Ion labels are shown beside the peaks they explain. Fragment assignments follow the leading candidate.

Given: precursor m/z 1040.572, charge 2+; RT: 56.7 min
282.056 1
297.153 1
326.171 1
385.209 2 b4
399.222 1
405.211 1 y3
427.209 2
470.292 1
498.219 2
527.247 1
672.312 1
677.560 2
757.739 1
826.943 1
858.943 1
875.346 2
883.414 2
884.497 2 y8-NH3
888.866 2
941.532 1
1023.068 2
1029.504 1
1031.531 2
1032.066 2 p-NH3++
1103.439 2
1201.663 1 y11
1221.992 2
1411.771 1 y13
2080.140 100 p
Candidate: VVDALGNPIDGKGPIKTTER
Conf.: possible, 60%
Not ruled out: -
Measured neutral mass: 2079.129 Da

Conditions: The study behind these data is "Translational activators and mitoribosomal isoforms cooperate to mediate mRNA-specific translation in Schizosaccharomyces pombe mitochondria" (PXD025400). This one is from Schizosaccharomyces pombe 927. Conditions of this sample: material: mitochondria; extract: anti-cMyc immunoprecipitate. Enzyme used for proteolysis: trypsin. The measurements were made on timsTOF Pro.